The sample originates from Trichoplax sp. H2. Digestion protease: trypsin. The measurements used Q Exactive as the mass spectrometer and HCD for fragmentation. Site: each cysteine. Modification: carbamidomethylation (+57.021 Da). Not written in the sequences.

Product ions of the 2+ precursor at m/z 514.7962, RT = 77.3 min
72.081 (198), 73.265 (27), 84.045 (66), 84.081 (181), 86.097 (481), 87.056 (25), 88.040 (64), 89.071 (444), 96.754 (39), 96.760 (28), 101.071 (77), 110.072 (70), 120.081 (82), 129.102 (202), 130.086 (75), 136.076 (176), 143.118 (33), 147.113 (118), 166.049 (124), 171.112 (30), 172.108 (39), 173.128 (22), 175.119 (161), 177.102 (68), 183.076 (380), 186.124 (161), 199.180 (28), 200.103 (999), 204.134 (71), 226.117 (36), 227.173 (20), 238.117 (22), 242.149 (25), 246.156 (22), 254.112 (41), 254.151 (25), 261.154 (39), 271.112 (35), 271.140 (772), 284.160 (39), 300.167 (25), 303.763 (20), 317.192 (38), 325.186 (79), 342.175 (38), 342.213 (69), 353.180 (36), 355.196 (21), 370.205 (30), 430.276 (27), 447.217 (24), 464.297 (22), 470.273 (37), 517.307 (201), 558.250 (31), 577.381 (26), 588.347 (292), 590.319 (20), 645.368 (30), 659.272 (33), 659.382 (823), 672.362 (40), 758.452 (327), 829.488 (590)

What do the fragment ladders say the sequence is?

Precursor record: m/z 514.7962 | charge 2+ | neutral mass 1027.578 Da.

y ions: C-terminus first, starting mass water plus a proton (19.018):
y1 175.119: +156.101 = R
y2 246.156: +71.037 = A
y3 317.192: +71.036 = A
y4 430.276: +113.084 = L/I
y5 517.307: +87.031 = S
y6 588.347: +71.040 = A
y7 659.382: +71.035 = A
y8 758.452: +99.070 = V
y9 829.488: +71.036 = A
Remainder from the last y ion to MH+: 199.10 = maybe A + Q; order not shown

Beginning at a proton (1.007), read the b ions from the N-terminus:
b2 200.103: +199.096 = maybe A + Q; order not shown
b3 271.140: +71.037 = A
b4 370.205: +99.065 = V

Putting the steps together: [199.096]AVAASLAAR. This is not a full sequence. Leu and Ile weigh the same, so both are written L.

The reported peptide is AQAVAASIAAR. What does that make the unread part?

199.096 = AQ (calculated 199.096)
Total: 1027.577 Da calculated, 1027.578 Da from the precursor.

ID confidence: 0.99
Fragment annotation: 72.081 imm(V) | 84.045 imm(Q-NH3) | 86.097 imm(L/I) | 101.071 imm(Q) | 143.118 internal AV-CO | 171.112 internal AV | 172.108 a2 | 175.119 y1 | 183.076 b2-NH3 | 200.103 b2 | 242.149 internal AVA | 246.156 y2 | 254.112 b3-NH3 | 271.140 b3 | 300.167 y3-NH3 | 317.192 y3 | 342.213 a4 | 353.180 b4-NH3 | 370.205 b4 | 430.276 y4 | 470.273 y10-H2O 2+ | 517.307 y5 | 588.347 y6 | 659.382 y7 | 758.452 y8 | 829.488 y9